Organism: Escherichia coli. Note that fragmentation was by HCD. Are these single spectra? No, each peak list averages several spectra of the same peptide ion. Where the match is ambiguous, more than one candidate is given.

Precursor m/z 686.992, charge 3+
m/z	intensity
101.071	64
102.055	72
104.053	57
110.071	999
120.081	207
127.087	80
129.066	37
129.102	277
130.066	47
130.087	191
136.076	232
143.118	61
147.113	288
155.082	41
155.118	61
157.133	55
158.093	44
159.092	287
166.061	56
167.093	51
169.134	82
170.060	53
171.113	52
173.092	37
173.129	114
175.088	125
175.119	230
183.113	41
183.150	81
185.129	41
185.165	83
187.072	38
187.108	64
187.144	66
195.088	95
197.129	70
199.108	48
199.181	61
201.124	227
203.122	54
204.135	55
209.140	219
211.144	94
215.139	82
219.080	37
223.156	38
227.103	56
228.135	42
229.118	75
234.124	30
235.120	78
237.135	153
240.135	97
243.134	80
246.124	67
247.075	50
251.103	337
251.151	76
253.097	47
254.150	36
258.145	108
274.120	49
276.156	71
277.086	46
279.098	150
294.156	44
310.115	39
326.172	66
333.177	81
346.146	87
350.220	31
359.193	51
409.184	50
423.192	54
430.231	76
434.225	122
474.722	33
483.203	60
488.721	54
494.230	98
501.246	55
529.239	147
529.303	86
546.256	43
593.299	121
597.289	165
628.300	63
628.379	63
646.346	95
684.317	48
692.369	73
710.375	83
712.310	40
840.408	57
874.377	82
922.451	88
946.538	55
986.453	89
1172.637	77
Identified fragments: 147.113 is y1 +K, 276.156 is y2 +E, 423.192 is y3 +M[Oxidation], 494.230 is y4 +A, 593.299 is y5 +V, 692.369 is y6 +V, 501.246 is y9^2+ +DGH, 279.098 is b2 +DY, 529.239 is b4 +IH, 874.377 is b7 +VMD, 129.102 is y1-H2O, 130.087 is y1-NH3, 258.145 is y2-H2O, 359.193 is y3-CH4SO, 430.231 is y4-CH4SO, 529.303 is y5-CH4SO, 251.103 is a2, 294.156 is internal-GHV, 310.115 is internal-DGH, 346.146 is internal-VMD, 350.220 is internal-IHV, 409.184 is internal-DGHV, 483.203 is internal-HVMD, 102.055 is imm. E, 104.053 is imm. M, 110.071 is imm. H, 136.076 is imm. Y
Rank 1: DYIHVMDLADGHVVAM[Oxidation]EK
Confidence: very strong
Not ruled out: none in contention
Monoisotopic mass: 2057.9550 Da | Matched intensity: 41% | From protein: UDP-glucose 4-epimerase (galE, P09147) | Residues: 232-249